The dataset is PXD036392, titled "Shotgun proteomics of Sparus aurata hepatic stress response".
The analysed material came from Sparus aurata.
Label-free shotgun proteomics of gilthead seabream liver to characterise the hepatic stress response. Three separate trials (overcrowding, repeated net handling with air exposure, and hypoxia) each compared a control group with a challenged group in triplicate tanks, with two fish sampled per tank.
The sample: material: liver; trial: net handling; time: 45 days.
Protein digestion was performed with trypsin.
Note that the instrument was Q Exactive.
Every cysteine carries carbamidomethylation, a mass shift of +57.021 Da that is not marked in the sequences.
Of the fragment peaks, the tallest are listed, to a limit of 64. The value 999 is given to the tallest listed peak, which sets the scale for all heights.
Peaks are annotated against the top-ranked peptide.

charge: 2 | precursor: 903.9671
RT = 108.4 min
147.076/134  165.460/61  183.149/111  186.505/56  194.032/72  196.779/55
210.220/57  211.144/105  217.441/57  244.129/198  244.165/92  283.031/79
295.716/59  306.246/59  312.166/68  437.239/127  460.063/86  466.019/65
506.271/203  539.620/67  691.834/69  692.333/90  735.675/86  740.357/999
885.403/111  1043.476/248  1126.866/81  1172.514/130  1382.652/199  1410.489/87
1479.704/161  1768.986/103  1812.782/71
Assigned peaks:
506.271: y(4)
885.403: y(7) +SYE
1043.476: y(9) +GT
1172.514: y(10) +E
1382.652: y(12) +PL
691.834: y(12)(2+)
1479.704: y(13) +P
740.357: y(13)(2+)
183.149: internal-LP-28
211.144: internal-LP
437.239: internal-PPLE
692.333: y(12)(2+) isotope
Sequence: LTLPPLEGTSYEPAYR
Estimated probability: 90%
Formula: C83H127N19O26
Precursor error: -0.2 ppm
Bond coverage: 6 of 15
Order taken from the database: L1-L3, P5-L6, G8-T9, S10-E12, P13-R16